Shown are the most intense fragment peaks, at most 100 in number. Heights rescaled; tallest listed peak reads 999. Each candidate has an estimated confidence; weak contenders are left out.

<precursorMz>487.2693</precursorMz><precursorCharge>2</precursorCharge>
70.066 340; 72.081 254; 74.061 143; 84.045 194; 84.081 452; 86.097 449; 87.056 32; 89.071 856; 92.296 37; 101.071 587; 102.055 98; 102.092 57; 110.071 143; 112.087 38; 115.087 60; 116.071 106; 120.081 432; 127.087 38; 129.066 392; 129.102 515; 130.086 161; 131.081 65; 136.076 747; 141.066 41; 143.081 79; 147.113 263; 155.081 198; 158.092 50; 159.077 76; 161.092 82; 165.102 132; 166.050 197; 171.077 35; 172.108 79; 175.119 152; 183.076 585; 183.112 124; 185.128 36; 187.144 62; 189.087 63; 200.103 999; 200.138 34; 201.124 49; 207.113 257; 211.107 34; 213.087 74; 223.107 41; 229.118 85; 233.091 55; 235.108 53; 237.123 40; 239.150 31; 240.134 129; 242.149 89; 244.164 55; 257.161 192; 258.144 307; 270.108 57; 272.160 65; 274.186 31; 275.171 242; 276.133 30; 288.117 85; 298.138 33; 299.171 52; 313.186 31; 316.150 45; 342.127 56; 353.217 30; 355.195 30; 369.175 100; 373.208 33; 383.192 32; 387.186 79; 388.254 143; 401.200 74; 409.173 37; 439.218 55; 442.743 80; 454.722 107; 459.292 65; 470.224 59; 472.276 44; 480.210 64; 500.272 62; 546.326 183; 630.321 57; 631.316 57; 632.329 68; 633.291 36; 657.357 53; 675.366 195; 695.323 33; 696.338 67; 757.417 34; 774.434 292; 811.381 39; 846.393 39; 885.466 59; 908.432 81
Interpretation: AQVESALQK
Reliability: 99%
Formula: C41H72N12O15
Bond coverage: 7 of 8
Neutral mass: 972.524 Da
Matched peaks: 147.113 y1; 275.171 y2; 388.254 y3; 459.292 y4; 546.326 y5; 675.366 y6; 774.434 y7; 200.103 b2; 299.171 b3; 129.102 y1-H2O; 130.086 y1-NH3; 257.161 y2-H2O; 258.144 y2-NH3; 657.357 y6-H2O; 885.466 y8-NH3; 442.743 y8-H2O++; 183.076 b2-NH3; 172.108 a2; 270.108 internal-ESA-H2O; 272.160 internal-SAL; 288.117 internal-ESA; 298.138 internal-VES-H2O; 313.186 internal-ALQ; 316.150 internal-VES; 387.186 internal-VESA; 401.200 internal-ESAL; 72.081 Imm-V; 84.045 Imm-E-H2O; 84.081 Imm-K-NH3; 86.097 Imm-L/I; 101.071 Imm-Q; 102.055 Imm-E

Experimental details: Digestion: trypsin. Tandem mass spectra were obtained by HCD.